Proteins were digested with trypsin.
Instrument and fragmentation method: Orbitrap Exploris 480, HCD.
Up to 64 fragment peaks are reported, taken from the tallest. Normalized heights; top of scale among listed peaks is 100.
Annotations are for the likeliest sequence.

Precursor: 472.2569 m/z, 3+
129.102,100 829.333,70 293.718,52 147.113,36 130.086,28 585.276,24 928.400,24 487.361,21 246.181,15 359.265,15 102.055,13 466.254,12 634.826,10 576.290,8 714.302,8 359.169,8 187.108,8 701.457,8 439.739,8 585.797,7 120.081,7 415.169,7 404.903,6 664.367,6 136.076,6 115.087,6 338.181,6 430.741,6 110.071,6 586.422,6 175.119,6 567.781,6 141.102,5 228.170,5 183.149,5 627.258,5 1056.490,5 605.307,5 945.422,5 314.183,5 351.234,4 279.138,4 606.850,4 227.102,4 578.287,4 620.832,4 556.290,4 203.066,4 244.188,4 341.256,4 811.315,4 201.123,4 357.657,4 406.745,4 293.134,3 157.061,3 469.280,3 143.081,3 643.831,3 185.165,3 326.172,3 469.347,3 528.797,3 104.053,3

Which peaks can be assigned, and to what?
102.055 = E immonium | 129.102 = y1-H2O | 130.086 = y1-NH3 | 147.113 = y1 | 203.066 = b2 | 227.102 = PE internal | 228.170 = y2-H2O | 244.188 = y4(2+) | 246.181 = y2 | 293.134 = b5(2+) | 293.718 = y5(2+) | 341.256 = y3-H2O | 351.234 = y6(2+) | 357.657 = b6(2+) | 359.169 = b3 | 359.265 = y3 | 404.903 = y10(3+) | 406.745 = y7-H2O(2+) | 415.169 = b7(2+) | 466.254 = parent-H2O(3+) | 469.347 = y4-H2O | 487.361 = y4 | 528.797 = y9(2+) | 576.290 = b10-H2O(2+) | 586.422 = y5 | 606.850 = y10(2+) | 634.826 = b11(2+) | 664.367 = y11(2+) | 701.457 = y6 | 714.302 = b6 | 811.315 = b7-H2O | 829.333 = b7 | 928.400 = b8 | 1056.490 = b9

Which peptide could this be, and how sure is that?
SDRPEEDVKIVK, 99%